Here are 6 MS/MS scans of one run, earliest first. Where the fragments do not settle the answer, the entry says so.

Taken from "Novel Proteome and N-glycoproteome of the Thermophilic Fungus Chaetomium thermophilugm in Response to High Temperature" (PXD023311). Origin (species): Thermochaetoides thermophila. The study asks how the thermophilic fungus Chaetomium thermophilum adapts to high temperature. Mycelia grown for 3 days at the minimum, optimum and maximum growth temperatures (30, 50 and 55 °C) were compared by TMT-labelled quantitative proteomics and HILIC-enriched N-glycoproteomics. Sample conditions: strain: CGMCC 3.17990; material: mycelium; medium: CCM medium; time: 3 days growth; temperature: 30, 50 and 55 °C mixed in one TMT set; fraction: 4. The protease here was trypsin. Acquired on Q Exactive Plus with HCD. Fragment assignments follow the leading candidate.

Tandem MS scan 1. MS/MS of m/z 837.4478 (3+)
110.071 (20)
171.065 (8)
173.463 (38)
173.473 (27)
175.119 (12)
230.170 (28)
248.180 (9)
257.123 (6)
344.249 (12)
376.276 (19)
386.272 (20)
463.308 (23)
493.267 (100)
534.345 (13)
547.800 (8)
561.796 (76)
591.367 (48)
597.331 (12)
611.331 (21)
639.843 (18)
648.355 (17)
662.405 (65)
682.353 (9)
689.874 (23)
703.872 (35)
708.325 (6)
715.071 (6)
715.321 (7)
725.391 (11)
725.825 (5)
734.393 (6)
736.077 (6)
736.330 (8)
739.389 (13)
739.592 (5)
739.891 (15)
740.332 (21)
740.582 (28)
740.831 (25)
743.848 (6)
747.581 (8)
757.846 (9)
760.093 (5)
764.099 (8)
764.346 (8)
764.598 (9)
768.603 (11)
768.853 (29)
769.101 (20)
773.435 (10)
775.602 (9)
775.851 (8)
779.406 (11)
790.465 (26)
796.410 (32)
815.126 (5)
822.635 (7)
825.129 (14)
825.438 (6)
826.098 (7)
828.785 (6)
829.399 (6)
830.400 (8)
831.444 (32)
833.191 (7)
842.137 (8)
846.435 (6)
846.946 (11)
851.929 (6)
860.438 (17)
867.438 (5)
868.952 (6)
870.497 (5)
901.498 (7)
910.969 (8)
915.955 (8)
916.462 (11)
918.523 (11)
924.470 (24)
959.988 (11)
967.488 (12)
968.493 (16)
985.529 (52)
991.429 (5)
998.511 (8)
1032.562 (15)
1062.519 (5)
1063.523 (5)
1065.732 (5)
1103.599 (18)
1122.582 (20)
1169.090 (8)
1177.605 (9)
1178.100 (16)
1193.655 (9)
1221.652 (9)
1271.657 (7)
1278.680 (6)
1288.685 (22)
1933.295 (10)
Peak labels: y1 +K[TMT6plex] 376.276; y2 +S 463.308; y3 +A 534.345; y4 +G 591.367; y5 +A 662.405; y6 +Q 790.465; y7 +Q 918.523; y8 +N 1032.562; y9 +A 1103.599; y11 +GQ 1288.685; b1 +[TMT6plex]-R 386.272; b7 870.497; b8 +D 985.529; b8++ 493.267; b9 +H 1122.582; b9++ 561.796; b10 +V 1221.652; b10++ 611.331; b11 +G 1278.680; b11++ 639.843; b12++ +Q 703.872; b13++ +A 739.389; b14++ +N 796.410; b15++ +Q 860.438; b16++ +Q 924.470; b17++ +A 959.988; y6-NH3 773.435; y7-NH3 901.498; y11-NH3 1271.657; b8-NH3 968.493; b15-NH3++ 851.929; b16-NH3++ 915.955; a10 1193.655; parent-NH3+++ 831.444; internal-QQ 257.123; imm. H 110.071; cleaved tag 230.170; b13++ isotope 739.891; b16-NH3++ isotope 916.462
Leading candidate: [TMT6plex]-RPGTASADHVGQANQQAGASK[TMT6plex] isolated at M+1
ID confidence: 99%
Alternative assignments: none in contention
Bonds covered: 15 of 20; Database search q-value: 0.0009

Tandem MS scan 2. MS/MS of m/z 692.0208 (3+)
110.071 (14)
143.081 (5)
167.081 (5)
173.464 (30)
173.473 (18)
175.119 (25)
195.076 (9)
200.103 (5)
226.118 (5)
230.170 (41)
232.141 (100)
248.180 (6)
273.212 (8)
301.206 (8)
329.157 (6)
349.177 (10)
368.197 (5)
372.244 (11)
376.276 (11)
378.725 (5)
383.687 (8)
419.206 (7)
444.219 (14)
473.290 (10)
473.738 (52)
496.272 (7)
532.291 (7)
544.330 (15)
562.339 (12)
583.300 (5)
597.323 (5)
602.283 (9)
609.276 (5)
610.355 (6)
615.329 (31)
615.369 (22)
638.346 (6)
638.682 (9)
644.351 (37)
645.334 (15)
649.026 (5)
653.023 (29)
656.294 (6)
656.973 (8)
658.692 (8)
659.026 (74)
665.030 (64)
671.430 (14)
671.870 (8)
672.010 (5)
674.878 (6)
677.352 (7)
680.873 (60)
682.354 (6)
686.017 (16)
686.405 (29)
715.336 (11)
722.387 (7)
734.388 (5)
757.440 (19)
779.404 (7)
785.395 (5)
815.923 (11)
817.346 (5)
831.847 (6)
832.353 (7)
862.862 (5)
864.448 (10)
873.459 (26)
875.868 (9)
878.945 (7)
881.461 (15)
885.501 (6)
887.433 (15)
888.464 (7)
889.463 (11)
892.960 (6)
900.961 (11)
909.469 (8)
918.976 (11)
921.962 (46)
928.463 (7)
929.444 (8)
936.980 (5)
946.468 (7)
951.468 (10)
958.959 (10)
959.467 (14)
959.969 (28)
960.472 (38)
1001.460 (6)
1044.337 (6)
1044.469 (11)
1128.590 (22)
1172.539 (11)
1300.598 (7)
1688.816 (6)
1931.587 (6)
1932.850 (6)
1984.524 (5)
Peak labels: y1 +R 175.119; y2 +G 232.141; y4 +PN[Deamidated] 444.219; y8 889.463; y9 +G 946.468; y9++ 473.738; y18++ 887.433; b1 +[TMT6plex]-A 301.206; b2 +A 372.244; b3 +T 473.290; b4 +A 544.330; b5 +A 615.369; b6 +A 686.405; b7 +A 757.440; b8 +Q 885.501; b10 +QN[Deamidated] 1128.590; b15++ 815.923; b16++ +P 864.448; b17++ +N[Deamidated] 921.962; y3-H2O 329.157; y5-NH3 583.300; y7-NH3 785.395; y9-H2O 928.463; y9-NH3 929.444; y10-NH3 1044.469; y11-NH3 1172.539; y12-NH3 1300.598; a1 273.212; parent-H2O+++ 686.017; cleaved tag 230.170
Leading candidate: [TMT6plex]-AATAAAAQQN[Deamidated]GSTTRPN[Deamidated]GR
ID confidence: 99%
Alternative assignments: none in contention
Bonds covered: 14 of 18

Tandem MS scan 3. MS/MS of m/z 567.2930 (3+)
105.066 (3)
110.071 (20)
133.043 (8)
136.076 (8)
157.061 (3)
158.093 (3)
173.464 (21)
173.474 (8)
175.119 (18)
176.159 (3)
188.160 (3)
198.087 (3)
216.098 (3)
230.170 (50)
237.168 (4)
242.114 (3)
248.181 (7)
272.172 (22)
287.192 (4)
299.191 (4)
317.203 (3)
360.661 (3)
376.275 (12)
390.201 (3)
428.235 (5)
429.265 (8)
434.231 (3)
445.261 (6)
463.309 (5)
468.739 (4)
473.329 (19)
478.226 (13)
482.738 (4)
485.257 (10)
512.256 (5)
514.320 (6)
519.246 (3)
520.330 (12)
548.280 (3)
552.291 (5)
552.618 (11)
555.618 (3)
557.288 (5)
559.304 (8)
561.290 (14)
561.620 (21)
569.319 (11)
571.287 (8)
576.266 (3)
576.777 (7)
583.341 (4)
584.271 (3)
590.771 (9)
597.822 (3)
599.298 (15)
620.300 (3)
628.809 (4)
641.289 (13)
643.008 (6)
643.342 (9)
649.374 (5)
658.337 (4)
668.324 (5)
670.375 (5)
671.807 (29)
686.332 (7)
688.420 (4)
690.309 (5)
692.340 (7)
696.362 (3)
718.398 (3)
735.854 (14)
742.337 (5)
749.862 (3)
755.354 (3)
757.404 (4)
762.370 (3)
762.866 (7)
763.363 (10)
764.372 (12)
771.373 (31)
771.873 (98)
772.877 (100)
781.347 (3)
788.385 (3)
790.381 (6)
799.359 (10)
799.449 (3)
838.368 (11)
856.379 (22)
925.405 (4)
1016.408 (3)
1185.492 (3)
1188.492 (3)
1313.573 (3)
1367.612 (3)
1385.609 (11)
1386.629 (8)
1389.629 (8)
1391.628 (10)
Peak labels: y1 +K[TMT6plex] 376.275; y2 +S 463.309; y3 +G 520.330; y9++ 571.287; y11++ +QN 692.340; b1 +[TMT6plex]-S 317.203; b2 +Q 445.261; b3 +N 559.304; b5 +PT 757.404; b2-NH3 428.235; parent-H2O+++ 561.290; parent-NH3+++ 561.620; cleaved tag 230.170
Leading candidate: [TMT6plex]-SQNPTANSEGSK[TMT6plex] plus a sodium ion in place of a proton (+21.982 Da), site not determined
ID confidence: 40%
Alternative assignments: anything else, probability 60%

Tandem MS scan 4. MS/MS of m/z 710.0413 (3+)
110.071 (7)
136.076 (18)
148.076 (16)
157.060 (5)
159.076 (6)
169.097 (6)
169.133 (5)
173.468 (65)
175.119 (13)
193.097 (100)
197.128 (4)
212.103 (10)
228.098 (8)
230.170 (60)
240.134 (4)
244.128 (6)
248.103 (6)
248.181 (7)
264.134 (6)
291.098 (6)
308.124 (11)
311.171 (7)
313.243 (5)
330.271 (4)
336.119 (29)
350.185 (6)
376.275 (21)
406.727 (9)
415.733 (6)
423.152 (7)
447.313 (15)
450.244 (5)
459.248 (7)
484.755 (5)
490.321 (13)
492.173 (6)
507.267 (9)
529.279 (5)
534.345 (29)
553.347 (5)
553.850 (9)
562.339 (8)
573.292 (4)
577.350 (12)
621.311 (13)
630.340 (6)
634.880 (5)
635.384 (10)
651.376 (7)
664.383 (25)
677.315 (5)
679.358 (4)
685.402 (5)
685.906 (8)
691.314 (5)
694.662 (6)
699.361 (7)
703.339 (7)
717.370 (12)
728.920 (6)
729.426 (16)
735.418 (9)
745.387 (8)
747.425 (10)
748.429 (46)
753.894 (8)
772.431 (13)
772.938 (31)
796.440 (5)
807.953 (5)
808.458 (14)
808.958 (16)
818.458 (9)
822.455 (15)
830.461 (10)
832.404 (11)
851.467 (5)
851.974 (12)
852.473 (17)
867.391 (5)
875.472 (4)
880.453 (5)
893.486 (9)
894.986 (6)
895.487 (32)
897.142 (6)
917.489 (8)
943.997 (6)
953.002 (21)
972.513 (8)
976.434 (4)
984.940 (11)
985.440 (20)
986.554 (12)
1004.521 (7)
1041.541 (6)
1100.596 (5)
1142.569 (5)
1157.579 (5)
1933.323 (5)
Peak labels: y1 +K[TMT6plex] 376.275; y2 +A 447.313; y3 +D 562.339; y5 +NA 747.425; y6 +A 818.458; y8 +PA 986.554; y9 +N 1100.596; b5 507.267; b6 +N 621.311; b8 +PN 832.404; b11 +PVN 1142.569; imm. H 110.071; cleaved tag 230.170
Leading candidate: AAHNINPNPVNPAANADAK[TMT6plex]
ID confidence: 90%
Alternative assignments: none in contention
Bonds covered: 10 of 18; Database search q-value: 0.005

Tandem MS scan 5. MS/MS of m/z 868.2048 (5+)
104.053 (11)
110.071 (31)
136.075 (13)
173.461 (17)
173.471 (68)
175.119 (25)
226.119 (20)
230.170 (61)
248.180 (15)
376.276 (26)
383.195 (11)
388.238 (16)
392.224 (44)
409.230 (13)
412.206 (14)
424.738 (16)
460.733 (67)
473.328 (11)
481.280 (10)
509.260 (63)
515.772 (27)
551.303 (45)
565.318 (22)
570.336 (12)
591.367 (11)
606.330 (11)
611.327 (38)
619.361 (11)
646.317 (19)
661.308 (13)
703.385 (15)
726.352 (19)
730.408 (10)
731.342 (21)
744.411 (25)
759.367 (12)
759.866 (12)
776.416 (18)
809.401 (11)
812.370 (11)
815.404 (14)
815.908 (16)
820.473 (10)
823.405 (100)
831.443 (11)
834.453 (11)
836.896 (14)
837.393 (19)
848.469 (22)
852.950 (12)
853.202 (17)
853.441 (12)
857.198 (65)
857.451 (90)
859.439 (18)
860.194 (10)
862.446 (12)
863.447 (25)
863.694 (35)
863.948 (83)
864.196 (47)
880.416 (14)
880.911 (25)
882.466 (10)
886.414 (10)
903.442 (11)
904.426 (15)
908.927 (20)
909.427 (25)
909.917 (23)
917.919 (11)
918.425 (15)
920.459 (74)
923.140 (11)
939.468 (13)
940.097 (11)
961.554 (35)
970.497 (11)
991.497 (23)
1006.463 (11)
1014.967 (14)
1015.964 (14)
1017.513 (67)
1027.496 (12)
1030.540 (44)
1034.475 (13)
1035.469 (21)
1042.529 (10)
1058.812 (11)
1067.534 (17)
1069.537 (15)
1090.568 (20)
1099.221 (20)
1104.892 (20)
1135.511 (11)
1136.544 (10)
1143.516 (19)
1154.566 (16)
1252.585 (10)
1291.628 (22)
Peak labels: y1 +R 175.119; y3 +PH 409.230; y5 +TT 611.327; y6 +D 726.352; y7 +P 823.405; y7++ 412.206; y8 +P 920.459; y8++ 460.733; y9 +P 1017.513; y9++ 509.260; b2 +[TMT6plex]-SA 388.238; b3 +Y 551.303; b5 +PQ 776.416; b7 +YQ 1067.534; b8 +S 1154.566; b9 +H 1291.628; b9++ 646.317; b11++ +PE 759.367; b13++ +QN 880.416; b14++ +G 908.927; b16++ +PN[Deamidated] 1014.967; b19++ +GAE 1143.516; b16-NH3++ 1006.463; b17-H2O++ 1034.475; internal-PGA 226.119; imm. M 104.053; imm. H 110.071; imm. Y 136.075; cleaved tag 230.170; b11++ isotope 759.866; b13++ isotope 880.911; b14++ isotope 909.427
Leading candidate: [TMT6plex]-SAYPQYQSHPEQNGPN[Deamidated]GAEPGAPHASQSAMPPPDTTPHR
ID confidence: 80%
Alternative assignments: [TMT6plex]-SAYPQYQSHPEQN[Deamidated]GPNGAEPGAPHASQSAMPPPDTTPHR, probability 15%

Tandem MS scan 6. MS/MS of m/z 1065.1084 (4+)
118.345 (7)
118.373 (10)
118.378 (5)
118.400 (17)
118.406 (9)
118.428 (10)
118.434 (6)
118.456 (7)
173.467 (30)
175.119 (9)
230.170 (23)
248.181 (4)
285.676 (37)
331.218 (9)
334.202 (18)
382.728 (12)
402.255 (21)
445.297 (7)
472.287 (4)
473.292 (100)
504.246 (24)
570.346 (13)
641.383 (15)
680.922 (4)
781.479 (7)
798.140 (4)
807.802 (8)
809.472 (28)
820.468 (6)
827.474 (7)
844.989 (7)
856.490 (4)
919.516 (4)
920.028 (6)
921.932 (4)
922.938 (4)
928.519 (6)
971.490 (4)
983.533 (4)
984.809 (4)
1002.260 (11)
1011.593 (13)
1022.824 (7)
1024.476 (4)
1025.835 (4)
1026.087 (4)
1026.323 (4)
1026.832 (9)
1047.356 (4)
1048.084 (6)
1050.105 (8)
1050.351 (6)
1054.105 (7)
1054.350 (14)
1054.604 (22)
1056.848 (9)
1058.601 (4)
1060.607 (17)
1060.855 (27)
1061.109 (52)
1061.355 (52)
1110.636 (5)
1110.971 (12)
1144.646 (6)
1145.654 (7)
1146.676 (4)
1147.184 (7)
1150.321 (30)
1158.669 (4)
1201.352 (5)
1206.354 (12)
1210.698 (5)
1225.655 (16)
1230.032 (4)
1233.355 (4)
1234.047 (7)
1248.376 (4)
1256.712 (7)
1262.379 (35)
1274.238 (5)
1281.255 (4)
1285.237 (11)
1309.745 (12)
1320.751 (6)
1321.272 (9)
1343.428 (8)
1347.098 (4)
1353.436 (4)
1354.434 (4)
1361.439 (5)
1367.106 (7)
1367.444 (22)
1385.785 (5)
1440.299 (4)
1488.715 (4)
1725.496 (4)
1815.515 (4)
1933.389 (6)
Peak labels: y1 +R 175.119; y8 827.474; y9 +T 928.519; y12 +PAE 1225.655; y16++ 919.516; y18++ +PK[TMT6plex] 1146.676; y21++ +PAS 1274.238; y22++ +A 1309.745; y27+++ 1150.321; y29+++ +PA 1206.354; y30+++ +A 1230.032; y31+++ +P 1262.379; b1 +[TMT6plex]-T 331.218; b2 +A 402.255; b3 +A 473.292; b4 +P 570.346; b5 +A 641.383; b7 +PA 809.472; b10++ +PPK[TMT6plex] 680.922; b12++ +QE[Cation:Na] 820.468; b16++ 983.533; b18++ +PK[TMT6plex] 1210.698; b22+++ 1011.593; b25+++ +PAE 1110.636; y24-H2O++ 1440.299; a3 445.297; a7 781.479; parent-H2O++++ 1060.607; parent-NH3++++ 1060.855; cleaved tag 230.170; parent-NH3++++ isotope 1061.109; parent-NH3++++ 2nd isotope 1061.355; b25+++ isotope 1110.971; y18++ isotope 1147.184
Leading candidate: [TMT6plex]-TAAPAPAPPK[TMT6plex]QEAPASPK[TMT6plex]PASK[TMT6plex]PAETPAVTLGNR plus a sodium ion in place of a proton (+21.982 Da), site not determined
ID confidence: 40%
Alternative assignments: anything else, probability 60%